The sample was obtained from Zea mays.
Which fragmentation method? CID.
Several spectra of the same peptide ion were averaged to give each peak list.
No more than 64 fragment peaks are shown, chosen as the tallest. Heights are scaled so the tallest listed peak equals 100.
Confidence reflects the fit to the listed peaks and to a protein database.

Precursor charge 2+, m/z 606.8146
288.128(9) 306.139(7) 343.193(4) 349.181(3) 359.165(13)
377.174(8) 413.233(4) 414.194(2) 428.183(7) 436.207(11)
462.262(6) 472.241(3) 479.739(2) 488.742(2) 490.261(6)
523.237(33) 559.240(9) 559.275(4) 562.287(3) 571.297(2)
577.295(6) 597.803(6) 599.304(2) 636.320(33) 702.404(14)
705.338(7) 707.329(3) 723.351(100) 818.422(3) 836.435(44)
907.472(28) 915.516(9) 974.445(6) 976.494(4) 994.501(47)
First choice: AFSALSLSSSSR (0.99)
Modified residues: none
Formula: C51H85N15O19
Calculated monoisotopic mass: 1211.6146 Da
Cleavages seen: 9 of 11
Peak annotations: y7 (723.351), y10 (994.501), y8 (836.435), y6 (636.320), y5 (523.237), y9 (907.472), b4-H2O (359.165), y4 (436.207), b3-H2O (288.128), b4 (377.174), b3 (306.139), y7-H2O (705.338), p-H2O++ (597.803), b6 (577.295), b5 (490.261), a5 (462.262), b6-H2O (559.275), y10-H2O (976.494), y11-H2O++ (562.287), y8-H2O (818.422), y3 (349.181), b5-H2O (472.241), y11++ (571.297), y10-H2O++ (488.742)